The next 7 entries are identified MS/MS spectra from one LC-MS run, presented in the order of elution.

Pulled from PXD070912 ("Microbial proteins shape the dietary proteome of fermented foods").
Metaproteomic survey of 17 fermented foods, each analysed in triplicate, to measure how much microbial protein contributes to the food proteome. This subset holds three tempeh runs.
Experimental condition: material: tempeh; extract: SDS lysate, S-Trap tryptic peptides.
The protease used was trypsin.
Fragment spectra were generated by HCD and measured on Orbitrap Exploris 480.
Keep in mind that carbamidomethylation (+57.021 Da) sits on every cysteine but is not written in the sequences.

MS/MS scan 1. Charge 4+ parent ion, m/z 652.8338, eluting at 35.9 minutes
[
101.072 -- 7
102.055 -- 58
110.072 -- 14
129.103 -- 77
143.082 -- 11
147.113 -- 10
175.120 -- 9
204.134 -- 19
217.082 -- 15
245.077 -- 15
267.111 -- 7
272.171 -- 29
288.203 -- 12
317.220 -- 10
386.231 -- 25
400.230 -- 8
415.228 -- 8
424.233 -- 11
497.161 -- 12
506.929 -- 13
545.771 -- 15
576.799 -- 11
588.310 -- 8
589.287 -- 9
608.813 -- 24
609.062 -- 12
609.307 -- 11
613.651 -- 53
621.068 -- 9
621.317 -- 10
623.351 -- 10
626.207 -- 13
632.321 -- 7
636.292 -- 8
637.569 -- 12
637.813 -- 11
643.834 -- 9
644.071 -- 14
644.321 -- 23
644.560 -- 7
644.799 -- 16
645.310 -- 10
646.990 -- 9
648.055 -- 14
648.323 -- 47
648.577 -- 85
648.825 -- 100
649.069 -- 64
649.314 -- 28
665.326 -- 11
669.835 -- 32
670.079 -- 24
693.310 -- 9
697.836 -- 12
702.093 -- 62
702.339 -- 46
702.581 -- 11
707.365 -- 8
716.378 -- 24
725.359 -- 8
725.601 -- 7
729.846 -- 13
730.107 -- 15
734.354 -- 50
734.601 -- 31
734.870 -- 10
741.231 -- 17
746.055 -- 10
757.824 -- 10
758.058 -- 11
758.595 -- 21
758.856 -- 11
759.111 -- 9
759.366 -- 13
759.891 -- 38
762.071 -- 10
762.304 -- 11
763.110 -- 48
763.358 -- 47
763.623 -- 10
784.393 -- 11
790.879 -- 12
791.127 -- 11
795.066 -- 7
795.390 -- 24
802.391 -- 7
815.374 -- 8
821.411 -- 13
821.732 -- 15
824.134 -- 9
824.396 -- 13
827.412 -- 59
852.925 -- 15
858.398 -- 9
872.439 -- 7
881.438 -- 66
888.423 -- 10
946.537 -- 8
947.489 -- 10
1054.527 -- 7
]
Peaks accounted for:
- 102.055: imm. E
- 129.103: y_1-H2O
- 147.113: y_1
- 204.134: y_2
- 317.220: y_3
- 400.230: y_8-H2O^2
- 415.228: b_7-H2O^2
- 424.233: b_7^2
- 506.929: y_16^3
- 545.771: b_10^2
- 589.287: b_11^2
- 623.351: y_13^2
- 644.799: b_12-H2O^2
- 648.323: parent-H2O^4
- 648.577: parent-NH3^4
- 648.825: parent-NH3^4 13C
- 665.326: y_21^3
- 707.365: y_15-H2O^2
- 716.378: y_15^2
- 758.856: b_16-H2O^2
- 759.891: y_16^2
- 795.066: y_24^3
- 802.391: b_24^3
- 821.411: b_25^3
- 827.412: y_25^3
- 852.925: y_18^2
- 872.439: y_19-H2O^2
- 881.438: y_19^2
- 946.537: y_9
Top candidate: KPFKNTMGGESEGGGGKEEGKSVIGK
Estimated probability: 0.90
Runners-up: nothing close

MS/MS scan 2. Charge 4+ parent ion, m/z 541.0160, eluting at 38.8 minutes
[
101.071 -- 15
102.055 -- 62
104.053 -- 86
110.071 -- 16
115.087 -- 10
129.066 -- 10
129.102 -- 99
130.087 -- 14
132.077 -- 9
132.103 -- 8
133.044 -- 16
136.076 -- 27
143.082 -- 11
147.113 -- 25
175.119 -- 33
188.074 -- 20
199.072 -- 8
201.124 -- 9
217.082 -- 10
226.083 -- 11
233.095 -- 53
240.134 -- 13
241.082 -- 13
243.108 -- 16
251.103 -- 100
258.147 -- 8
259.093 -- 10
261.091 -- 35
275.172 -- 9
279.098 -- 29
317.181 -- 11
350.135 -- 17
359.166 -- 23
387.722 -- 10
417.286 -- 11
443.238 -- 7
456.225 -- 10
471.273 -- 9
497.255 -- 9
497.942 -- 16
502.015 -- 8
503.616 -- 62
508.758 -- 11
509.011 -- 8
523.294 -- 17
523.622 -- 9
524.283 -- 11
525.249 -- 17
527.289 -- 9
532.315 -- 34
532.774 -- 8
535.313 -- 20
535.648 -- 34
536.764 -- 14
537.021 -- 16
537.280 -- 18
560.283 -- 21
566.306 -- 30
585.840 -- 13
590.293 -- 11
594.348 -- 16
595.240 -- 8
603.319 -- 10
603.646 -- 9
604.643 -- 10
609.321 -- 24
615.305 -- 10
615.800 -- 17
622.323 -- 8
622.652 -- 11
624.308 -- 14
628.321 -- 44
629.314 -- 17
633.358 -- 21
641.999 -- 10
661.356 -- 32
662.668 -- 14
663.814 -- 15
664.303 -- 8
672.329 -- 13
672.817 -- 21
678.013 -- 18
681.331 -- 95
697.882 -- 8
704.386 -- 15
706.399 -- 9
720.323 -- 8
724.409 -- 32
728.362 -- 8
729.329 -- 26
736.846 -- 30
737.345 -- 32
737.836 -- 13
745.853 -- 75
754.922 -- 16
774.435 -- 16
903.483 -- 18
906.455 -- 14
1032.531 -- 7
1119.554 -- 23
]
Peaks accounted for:
- 101.071: imm. Q
- 129.102: y_1-H2O
- 130.087: y_1-NH3
- 136.076: imm. Y
- 147.113: y_1
- 251.103: a_2
- 258.147: y_5-NH3^2
- 261.091: b_2-H2O
- 279.098: b_2
- 317.181: y_6^2
- 350.135: b_3
- 417.286: y_4
- 532.315: y_5
- 536.764: parent-NH3^4
- 604.643: y_17^3
- 628.321: y_18^3
- 633.358: y_6
- 704.386: y_7
- 720.323: b_13-H2O^2
- 729.329: b_13^2
- 906.455: b_8
Top candidate: DYAAQKTKDYASDATDAAKK
Estimated probability: 0.90
Runners-up: nothing close

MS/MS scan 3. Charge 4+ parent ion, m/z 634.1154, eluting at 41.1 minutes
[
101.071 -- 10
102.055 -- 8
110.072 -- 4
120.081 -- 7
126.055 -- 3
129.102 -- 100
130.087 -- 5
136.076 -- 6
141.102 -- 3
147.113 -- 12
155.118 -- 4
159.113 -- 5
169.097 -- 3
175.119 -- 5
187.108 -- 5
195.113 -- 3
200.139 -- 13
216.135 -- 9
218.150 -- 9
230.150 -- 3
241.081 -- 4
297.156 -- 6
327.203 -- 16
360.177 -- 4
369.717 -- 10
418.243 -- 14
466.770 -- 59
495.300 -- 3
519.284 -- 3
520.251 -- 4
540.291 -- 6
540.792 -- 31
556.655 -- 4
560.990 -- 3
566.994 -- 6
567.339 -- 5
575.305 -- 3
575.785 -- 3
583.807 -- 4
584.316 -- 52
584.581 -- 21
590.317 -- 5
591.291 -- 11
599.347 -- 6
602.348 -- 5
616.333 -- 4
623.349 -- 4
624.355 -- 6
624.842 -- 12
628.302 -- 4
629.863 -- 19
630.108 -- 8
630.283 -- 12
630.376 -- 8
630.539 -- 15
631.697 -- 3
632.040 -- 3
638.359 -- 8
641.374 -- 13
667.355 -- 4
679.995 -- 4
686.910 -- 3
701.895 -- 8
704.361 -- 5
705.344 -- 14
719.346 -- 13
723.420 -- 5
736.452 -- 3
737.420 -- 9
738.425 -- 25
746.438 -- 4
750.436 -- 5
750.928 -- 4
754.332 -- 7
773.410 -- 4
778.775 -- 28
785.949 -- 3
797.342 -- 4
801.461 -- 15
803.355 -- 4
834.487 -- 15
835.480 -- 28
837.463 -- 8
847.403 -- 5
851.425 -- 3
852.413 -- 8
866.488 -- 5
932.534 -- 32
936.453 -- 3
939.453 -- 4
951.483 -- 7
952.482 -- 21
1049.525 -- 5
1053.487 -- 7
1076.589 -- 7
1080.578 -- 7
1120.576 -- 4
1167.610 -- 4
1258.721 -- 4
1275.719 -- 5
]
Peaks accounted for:
- 101.071: imm. Q
- 175.119: y_1
- 200.139: b_2
- 297.156: int PAQ
- 327.203: int PTK
- 369.717: y_7^2
- 418.243: y_8^2
- 466.770: y_9^2
- 556.655: y_16^3
- 566.994: b_16^3
- 599.347: b_17^3
- 624.355: b_6
- 629.863: y_12^2
- 631.697: b_18^3
- 638.359: b_12^2
- 641.374: y_6
- 667.355: int PAQQNK
- 737.420: b_14^2
- 738.425: y_7
- 750.436: y_14^2
- 778.775: y_22^3
- 785.949: y_15^2
- 801.461: b_15^2
- 834.487: y_16^2
- 835.480: y_8
- 866.488: b_8
- 932.534: y_9
- 1258.721: y_12
- 1275.719: b_12
Top candidate: KAPAQQNKPAQLPTKPPPPAQAVR
Estimated probability: 0.99
Runners-up: nothing close

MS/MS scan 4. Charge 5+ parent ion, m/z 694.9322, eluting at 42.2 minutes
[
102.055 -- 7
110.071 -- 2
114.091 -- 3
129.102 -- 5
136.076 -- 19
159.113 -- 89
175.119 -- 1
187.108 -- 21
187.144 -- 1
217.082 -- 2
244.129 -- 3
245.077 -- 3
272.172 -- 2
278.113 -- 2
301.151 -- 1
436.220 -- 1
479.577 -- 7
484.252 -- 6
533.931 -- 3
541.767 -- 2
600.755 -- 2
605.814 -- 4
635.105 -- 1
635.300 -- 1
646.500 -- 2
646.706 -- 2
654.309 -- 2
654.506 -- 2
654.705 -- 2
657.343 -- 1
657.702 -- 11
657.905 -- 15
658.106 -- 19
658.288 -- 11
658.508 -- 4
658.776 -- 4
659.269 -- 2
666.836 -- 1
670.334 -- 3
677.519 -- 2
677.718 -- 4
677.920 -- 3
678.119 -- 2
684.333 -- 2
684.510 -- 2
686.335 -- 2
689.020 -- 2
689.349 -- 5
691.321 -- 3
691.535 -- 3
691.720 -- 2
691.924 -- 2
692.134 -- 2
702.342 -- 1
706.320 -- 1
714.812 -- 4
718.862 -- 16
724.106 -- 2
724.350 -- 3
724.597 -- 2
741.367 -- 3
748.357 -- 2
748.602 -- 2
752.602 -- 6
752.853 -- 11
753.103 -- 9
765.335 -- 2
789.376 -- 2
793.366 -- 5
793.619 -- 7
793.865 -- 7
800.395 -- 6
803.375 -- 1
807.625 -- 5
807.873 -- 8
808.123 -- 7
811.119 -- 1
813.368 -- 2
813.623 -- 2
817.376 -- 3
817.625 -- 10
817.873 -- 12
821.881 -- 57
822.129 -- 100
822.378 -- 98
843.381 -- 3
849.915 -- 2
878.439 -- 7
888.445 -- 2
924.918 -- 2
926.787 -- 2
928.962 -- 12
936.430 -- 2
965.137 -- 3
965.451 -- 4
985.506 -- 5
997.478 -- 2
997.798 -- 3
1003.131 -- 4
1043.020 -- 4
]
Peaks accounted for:
- 102.055: imm. E
- 110.071: imm. H
- 136.076: imm. Y
- 159.113: a_2
- 175.119: y_1
- 187.108: b_2
- 244.129: b_3
- 278.113: int GGY
- 301.151: b_4
- 479.577: y_12^3
- 484.252: y_8^2
- 533.931: y_13^3
- 541.767: y_9^2
- 605.814: y_10^2
- 657.343: y_17^3
- 670.334: y_11^2
- 718.862: y_12^2
- 741.367: y_19^3
- 800.395: y_13^2
- 878.439: y_15^2
- 888.445: y_23^3
- 926.787: y_24^3
- 928.962: y_16^2
- 936.430: b_18^2
- 965.137: y_25^3
- 985.506: y_17^2
- 1043.020: y_18^2
Top candidate: SVGGYNDDANKQHDITGVYPEKDTGRHHFGR
Estimated probability: 0.99
Runners-up: nothing close

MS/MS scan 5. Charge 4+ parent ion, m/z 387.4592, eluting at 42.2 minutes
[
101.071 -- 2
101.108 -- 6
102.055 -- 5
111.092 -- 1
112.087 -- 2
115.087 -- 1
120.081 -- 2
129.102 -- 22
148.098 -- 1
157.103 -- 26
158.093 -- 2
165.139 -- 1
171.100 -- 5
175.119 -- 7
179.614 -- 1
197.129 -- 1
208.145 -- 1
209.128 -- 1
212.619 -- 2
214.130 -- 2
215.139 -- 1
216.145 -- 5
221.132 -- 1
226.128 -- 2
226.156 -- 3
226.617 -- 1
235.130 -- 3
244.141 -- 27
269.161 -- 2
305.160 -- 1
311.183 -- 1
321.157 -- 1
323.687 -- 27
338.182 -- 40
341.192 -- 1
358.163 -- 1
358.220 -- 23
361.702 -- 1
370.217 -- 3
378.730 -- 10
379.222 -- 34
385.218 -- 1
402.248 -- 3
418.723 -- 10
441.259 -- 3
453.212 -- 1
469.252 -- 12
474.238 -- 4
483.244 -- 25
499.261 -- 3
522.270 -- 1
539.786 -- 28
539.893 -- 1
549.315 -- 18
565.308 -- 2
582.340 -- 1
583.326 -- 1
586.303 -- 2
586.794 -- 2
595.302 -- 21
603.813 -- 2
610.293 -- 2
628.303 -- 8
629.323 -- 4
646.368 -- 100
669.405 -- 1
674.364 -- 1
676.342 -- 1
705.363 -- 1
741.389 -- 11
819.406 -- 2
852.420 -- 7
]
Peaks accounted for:
- 101.071: imm. Q
- 102.055: imm. E
- 112.087: imm. R-NH3
- 158.093: y_1-NH3
- 171.100: b_3^2
- 175.119: y_1
- 216.145: a_2
- 226.128: b_2-H2O
- 226.617: b_4-NH3^2
- 235.130: b_4^2
- 244.141: b_2
- 305.160: y_4^2
- 321.157: y_2-NH3
- 338.182: y_2
- 341.192: b_3
- 361.702: y_5^2
- 385.218: int LRD
- 418.723: y_6^2
- 441.259: a_4
- 453.212: y_3
- 469.252: b_4
- 474.238: y_7-H2O^2
- 483.244: y_7^2
- 499.261: int NLRD
- 539.786: y_8^2
- 565.308: b_5-NH3
- 582.340: b_5
- 595.302: y_9-NH3^2
- 603.813: y_9^2
- 705.363: y_5-NH3
- 819.406: y_6-NH3
Top candidate: RSPQLENLRDYR
Estimated probability: 0.99
Runners-up: nothing close

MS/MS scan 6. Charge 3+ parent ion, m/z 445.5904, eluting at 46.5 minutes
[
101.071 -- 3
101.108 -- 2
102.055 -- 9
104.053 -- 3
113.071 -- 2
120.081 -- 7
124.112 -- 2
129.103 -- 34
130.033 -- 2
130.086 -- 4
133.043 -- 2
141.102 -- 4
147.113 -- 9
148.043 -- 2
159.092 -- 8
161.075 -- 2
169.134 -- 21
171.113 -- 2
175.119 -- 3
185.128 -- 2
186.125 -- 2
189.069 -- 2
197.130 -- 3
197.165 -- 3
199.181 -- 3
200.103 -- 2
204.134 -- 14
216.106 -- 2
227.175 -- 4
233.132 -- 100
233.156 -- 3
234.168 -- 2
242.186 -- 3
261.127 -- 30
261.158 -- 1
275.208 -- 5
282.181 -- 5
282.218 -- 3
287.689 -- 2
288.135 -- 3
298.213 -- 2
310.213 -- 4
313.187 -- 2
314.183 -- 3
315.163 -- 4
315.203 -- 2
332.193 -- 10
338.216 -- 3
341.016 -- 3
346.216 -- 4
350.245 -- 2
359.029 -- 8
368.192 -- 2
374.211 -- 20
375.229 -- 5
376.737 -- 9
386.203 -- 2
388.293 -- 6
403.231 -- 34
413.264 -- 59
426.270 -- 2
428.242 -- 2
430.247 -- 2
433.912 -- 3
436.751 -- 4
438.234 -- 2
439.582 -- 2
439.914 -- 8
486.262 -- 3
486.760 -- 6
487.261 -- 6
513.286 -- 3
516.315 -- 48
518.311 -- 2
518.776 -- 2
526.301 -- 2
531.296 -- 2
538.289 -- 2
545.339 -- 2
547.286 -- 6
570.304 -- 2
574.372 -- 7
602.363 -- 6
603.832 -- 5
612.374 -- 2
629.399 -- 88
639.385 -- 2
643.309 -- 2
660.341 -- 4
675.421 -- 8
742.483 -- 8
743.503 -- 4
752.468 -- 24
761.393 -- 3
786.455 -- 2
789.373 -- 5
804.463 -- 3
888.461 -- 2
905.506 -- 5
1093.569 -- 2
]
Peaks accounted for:
- 101.108: a_1
- 102.055: imm. E
- 104.053: imm. M
- 129.103: y_1-H2O
- 130.086: y_1-NH3
- 141.102: b_3-H2O^2
- 147.113: y_1
- 159.092: imm. W
- 242.186: b_2
- 275.208: y_2
- 282.181: b_3-NH3
- 287.689: y_4^2
- 338.216: y_5^2
- 388.293: y_3
- 430.247: b_4
- 439.582: parent-H2O^3
- 439.914: parent-NH3^3
- 513.286: b_5-H2O
- 518.776: y_8^2
- 531.296: b_5
- 538.289: y_9-H2O^2
- 547.286: y_9^2
- 574.372: y_4
- 603.832: y_10^2
- 643.309: b_6-NH3
- 660.341: b_6
- 675.421: y_5
- 761.393: b_7
- 786.455: y_6-H2O
- 804.463: y_6
- 905.506: y_7
- 1093.569: y_9
Top candidate: KIGMTETWLKK
Estimated probability: 0.99
Runners-up: nothing close

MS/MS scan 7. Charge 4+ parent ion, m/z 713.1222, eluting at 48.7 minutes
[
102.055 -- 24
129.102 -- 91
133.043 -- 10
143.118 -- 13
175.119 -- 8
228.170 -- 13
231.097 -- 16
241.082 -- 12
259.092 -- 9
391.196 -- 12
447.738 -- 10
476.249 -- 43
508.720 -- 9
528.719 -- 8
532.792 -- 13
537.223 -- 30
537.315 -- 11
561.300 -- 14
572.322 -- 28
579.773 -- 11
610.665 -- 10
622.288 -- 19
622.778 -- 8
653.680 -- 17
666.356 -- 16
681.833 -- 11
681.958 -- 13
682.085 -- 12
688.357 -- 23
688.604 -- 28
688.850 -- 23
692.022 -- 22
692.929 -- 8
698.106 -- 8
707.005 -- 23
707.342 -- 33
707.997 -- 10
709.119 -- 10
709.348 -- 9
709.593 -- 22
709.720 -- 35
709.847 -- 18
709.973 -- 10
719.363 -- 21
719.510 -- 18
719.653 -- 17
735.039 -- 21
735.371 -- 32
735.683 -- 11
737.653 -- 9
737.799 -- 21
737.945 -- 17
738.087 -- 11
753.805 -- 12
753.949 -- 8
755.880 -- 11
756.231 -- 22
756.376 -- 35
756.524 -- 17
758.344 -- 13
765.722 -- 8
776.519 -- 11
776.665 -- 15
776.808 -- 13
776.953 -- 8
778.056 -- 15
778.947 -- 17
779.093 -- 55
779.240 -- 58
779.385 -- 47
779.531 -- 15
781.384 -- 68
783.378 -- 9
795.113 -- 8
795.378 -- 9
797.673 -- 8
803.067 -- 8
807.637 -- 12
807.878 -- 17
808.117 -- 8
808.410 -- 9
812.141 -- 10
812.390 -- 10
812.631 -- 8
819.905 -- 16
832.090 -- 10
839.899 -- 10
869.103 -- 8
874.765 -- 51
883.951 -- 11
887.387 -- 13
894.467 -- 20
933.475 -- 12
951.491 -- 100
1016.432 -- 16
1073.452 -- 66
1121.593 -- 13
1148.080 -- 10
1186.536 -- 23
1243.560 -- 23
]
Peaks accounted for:
- 102.055: imm. E
- 175.119: y_1
- 228.170: b_2
- 537.315: b_6-H2O
- 666.356: b_8-NH3
- 688.357: y_5
- 755.880: y_13^2
- 765.722: y_21^3
- 808.410: y_22^3
- 819.905: y_14^2
- 832.090: y_23^3
- 874.765: y_25^3
- 883.951: y_15^2
- 933.475: y_16^2
- 1148.080: y_21^2
Top candidate: VKGAAQGATEAVKQTLGLGEHDQDNRR
Estimated probability: 0.90
Runners-up: nothing close
Likely interfering peptide: SGEERAQEEGIGIDESKFR/3 at m/z 713.01, with b_7 758.344, y_6 781.384, b_8 887.387, y_7 894.467, y_8 951.491, b_9 1016.432, b_10 1073.452, y_10 1121.593, b_11 1186.536, b_12 1243.560